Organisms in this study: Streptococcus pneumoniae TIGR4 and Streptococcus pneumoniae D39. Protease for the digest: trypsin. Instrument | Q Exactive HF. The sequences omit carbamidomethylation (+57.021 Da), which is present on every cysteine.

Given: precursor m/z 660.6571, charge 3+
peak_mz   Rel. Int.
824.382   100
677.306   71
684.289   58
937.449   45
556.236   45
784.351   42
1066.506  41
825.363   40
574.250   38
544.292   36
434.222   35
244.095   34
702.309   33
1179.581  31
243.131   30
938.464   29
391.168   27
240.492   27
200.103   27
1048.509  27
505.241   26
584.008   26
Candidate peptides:
1) QATSADQVIELFDQASEK - 99%
Calculated monoisotopic mass: 1978.9484 Da
Intensity explained: 72%
Backbone bonds with an ion: 9 of 17
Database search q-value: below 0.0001
Protein match: PTS system, fructose specific IIABC components (SPD_0773, A0A0H2ZN94)
Neutral mass: 1978.949 Da
What each peak is: {"200.103": "b2", "244.095": "int DQ", "434.222": "y4", "556.236": "b6-H2O", "574.250": "b6", "677.306": "y6", "684.289": "b7-H2O", "702.309": "b7", "784.351": "b8-NH3", "824.382": "y7", "937.449": "y8", "1048.509": "y9-H2O", "1066.506": "y9", "1179.581": "y10"}